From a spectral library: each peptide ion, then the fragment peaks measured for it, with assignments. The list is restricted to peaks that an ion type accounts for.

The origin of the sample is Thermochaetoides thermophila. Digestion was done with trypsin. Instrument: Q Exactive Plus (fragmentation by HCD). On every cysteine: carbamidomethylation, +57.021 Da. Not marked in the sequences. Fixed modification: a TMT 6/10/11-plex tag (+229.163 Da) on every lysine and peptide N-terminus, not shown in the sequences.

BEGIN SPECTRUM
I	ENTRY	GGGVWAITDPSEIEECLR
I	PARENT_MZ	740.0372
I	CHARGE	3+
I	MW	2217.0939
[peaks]
159.091: 16.2 (imm(W))
175.118: 7.3 (y1)
185.092: 6.5 (PS internal)
197.128: 3.6 (IT-18 internal)
215.139: 3.2 (IT internal)
230.170: 9.6 (whole tag)
296.123: 5.9 (TDP-18 internal)
314.134: 6.6 (TDP internal)
401.233: 5.2 (b3)
448.232: 6.8 (y3)
472.307: 8.9 (a4)
500.302: 49.4 (b4)
566.767: 11.4 (y9^2)
577.275: 10.9 (y4)
658.385: 10.1 (a5)
686.381: 56.2 (b5)
706.317: 20.7 (y5)
729.427: 7.2 (a6)
757.418: 100.0 (b6)
819.402: 19.8 (y6)
870.502: 16.6 (b7)
948.442: 11.8 (y7)
971.556: 4.1 (b8)
1035.475: 24.7 (y8)
1086.575: 24.8 (b9)
1114.511: 5.5 (y9-18)
1132.527: 93.7 (y9)
1247.555: 12.3 (y10)
1348.602: 15.8 (y11)
END SPECTRUM
Certainty: 99%

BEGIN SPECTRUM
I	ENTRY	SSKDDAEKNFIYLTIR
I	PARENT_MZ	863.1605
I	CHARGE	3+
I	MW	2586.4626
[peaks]
136.075: 8.9 (imm(Y))
175.118: 50.8 (y1)
230.170: 86.3 (whole tag)
317.201: 8.8 (b1)
438.761: 12.6 (b4^2)
496.276: 23.3 (b5^2)
665.397: 11.8 (y5)
698.927: 10.6 (y9^2)
699.426: 10.9 (y9^2 13C)
798.968: 61.5 (y11^2)
856.483: 31.9 (y12^2)
857.153: 20.8 (prec-18^3)
857.488: 100.0 (prec-17^3)
876.519: 29.9 (b4)
905.497: 12.2 (b10^2)
962.045: 27.4 (b11^2)
991.543: 46.7 (b5)
1043.570: 25.4 (b12^2)
1141.633: 12.6 (b14-18^2)
END SPECTRUM
Certainty: 99%

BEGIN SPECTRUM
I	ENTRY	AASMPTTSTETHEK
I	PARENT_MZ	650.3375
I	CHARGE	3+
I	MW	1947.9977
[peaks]
110.071: 25.7 (imm(H))
230.169: 100.0 (whole tag)
321.691: 30.1 (y3^2)
372.215: 15.6 (y4^2)
376.274: 81.5 (y1)
459.276: 19.8 (b3)
505.317: 56.2 (y2)
572.308: 19.3 (b4-18)
590.314: 79.6 (b4)
644.331: 35.4 (prec-18^3)
680.351: 10.2 (y10^2)
680.850: 11.7 (y10^2 13C)
743.429: 35.2 (y4)
788.424: 18.5 (b6)
872.460: 19.6 (y5)
889.470: 16.3 (b7)
973.510: 17.2 (y6)
976.492: 11.7 (b8)
1060.543: 15.9 (y7)
1077.553: 12.0 (b9)
1206.589: 12.9 (b10)
END SPECTRUM
Certainty: 99%